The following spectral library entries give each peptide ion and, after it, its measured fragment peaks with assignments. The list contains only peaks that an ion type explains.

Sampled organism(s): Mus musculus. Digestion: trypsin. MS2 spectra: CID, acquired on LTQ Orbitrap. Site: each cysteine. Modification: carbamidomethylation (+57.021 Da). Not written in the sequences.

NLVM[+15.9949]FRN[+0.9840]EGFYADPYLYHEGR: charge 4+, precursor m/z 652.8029
<peaks>
1. 200.14 <6> <a2>
2. 228.13 <5> <b2>
3. 327.20 <6> <b3>
4. 461.88 <2> <y11+++>
5. 474.24 <2> <b4>
6. 510.90 <2> <y12+++>
7. 511.24 <5> <b8++>
8. 517.76 <20> <y8++>
9. 539.75 <3> <b9++>
10. 575.27 <6> <y9++>
11. 596.02 <2> <y19++++>
12. 596.27 <4> <y19++++ 13C>
13. 596.52 <4> <y19++++ 13C2>
14. 604.28 <1> <b5-NH3>
15. 604.77 <3> <b10-NH3++>
16. 610.79 <15> <y10++>
17. 613.29 <10> <b10++>
18. 624.29 <2> <y20++++>
19. 624.54 <5> <y20++++ 13C>
20. 624.79 <4> <y20++++ 13C2>
21. 661.30 <1> <y5>
22. 663.30 <1> <y16+++>
23. 686.31 <2> <b11-NH3++>
24. 692.32 <23> <y11++>
25. 694.82 <7> <b11++>
26. 712.32 <6> <y17+++>
27. 730.34 <2> <b12++>
28. 761.34 <26> <y18+++>
29. 761.67 <45> <y18+++ 13C>
30. 765.85 <5> <y12++>
31. 787.85 <7> <b13++>
32. 788.35 <8> <b13++ 13C>
33. 794.36 <100> <y13++>
34. 916.40 <2> <y15++>
35. 1078.50 <2> <b9>
36. 1225.57 <1> <b10>
</peaks>
Certainty: 95%

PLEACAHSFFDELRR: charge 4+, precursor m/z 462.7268
<peaks>
1. 175.12 <4> <y1>
2. 183.15 <25> <a2>
3. 211.14 <14> <b2>
4. 215.14 <3> <internal-LE-CO>
5. 222.66 <38> <y3++>
6. 243.13 <4> <internal-LE>
7. 278.17 <6> <y4-H2O++>
8. 278.66 <2> <y4-NH3++>
9. 287.18 <43> <y4++>
10. 314.19 <2> <y2-NH3>
11. 340.19 <7> <b3>
12. 390.18 <10> <b7++>
13. 402.87 <7> <y9+++>
14. 411.22 <3> <b4>
15. 418.22 <2> <y6++>
16. 433.69 <3> <b8++>
17. 479.89 <7> <y11+++>
18. 491.76 <8> <y7++>
19. 503.57 <31> <y12+++>
20. 507.23 <1> <b9++>
21. 535.27 <40> <y8++>
22. 546.59 <100> <y13+++>
23. 558.60 <4> <b14+++>
24. 571.25 <2> <b5>
25. 580.76 <2> <b10++>
26. 584.28 <77> <y14+++>
27. 594.80 <3> <y9-H2O++>
28. 603.80 <16> <y9++>
29. 629.27 <4> <b11-H2O++>
30. 630.32 <3> <y10-H2O++>
31. 638.28 <35> <b11++>
32. 639.32 <12> <y10++>
33. 642.29 <3> <b6>
34. 693.79 <2> <b12-H2O++>
35. 702.80 <19> <b12++>
36. 710.33 <2> <y11-H2O++>
37. 719.34 <12> <y11++>
38. 745.85 <2> <y12-H2O++>
39. 754.86 <23> <y12++>
40. 819.38 <4> <y13++>
</peaks>
Certainty: 99%

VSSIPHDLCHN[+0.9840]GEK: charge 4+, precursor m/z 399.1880
<peaks>
1. 129.10 <1> <y1-H2O>
2. 130.09 <1> <y1-NH3>
3. 147.11 <2> <y1>
4. 159.11 <5> <a2>
5. 173.13 <6> <internal-SI-CO>
6. 187.11 <8> <b2>
7. 201.12 <3> <internal-SI>
8. 333.18 <4> <y3>
9. 403.18 <9> <y10+++>
10. 421.19 <2> <b11+++>
11. 429.69 <2> <y7++>
12. 440.87 <3> <y11+++>
13. 448.20 <1> <y4>
14. 469.88 <42> <y12+++>
15. 483.21 <2> <b13+++>
16. 498.89 <100> <y13+++>
17. 555.73 <2> <y9++>
18. 595.26 <2> <y10-H2O++>
19. 604.26 <56> <y10++>
20. 660.80 <4> <y11++>
</peaks>
Certainty: 98%